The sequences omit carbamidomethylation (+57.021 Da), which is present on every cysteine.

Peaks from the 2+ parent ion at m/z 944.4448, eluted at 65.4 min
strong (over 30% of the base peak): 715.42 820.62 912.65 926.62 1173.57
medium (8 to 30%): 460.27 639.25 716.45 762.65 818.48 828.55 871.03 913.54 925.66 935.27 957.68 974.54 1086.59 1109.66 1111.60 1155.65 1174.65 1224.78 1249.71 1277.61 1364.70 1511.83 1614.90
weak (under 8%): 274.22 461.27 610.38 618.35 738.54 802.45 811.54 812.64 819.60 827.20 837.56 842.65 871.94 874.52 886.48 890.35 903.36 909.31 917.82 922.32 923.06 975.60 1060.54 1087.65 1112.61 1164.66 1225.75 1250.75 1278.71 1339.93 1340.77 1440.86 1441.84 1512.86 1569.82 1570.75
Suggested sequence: TM[Oxidation]KFDYEELPTQDVR
Confidence: 0.99
Modifications: oxidation on M2 | Chemical formula: C82H126N20O29S | Precursor error: +1.6 ppm | Backbone bonds with an ion: 10 of 14 | Protein's organism: Staphylococcus aureus | Neutral mass: 1886.875 Da | Residues whose order the peaks leave open: T1-M2, T11-D13, V14-R15
Matched peaks:
274.22	y2
618.35	y5
639.25	b5
715.42	y6
716.45	y6 M+1
802.45	b6
820.62	y13^2+
828.55	y7
935.27	p-18^2+
957.68	y8
1060.54	b8
1086.59	y9
1087.65	y9 M+1
1155.65	b9-18
1173.57	b9
1174.65	b9 M+1
1249.71	y10
1250.75	y10 M+1
1364.70	y11
1511.83	y12
1512.86	y12 M+1
1614.90	b13

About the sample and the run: The sample material stems from Staphylococcus aureus subsp. aureus str. Newman. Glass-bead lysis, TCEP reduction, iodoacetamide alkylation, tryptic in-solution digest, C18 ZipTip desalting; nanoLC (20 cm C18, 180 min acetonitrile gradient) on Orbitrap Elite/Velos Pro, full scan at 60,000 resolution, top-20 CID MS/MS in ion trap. Experimental condition: strain: Newman; material: cells; medium: chemically defined medium without methionine; treatment: methionine addition after methionine deprivation; dose: 10 mM methionine; time: 60 min after methionine addition; method: Orbitrap Elite, label-free. Digestion enzyme: trypsin. Fragmentation | CID. Fragment masses are of low resolution, good to about 0.5 m/z.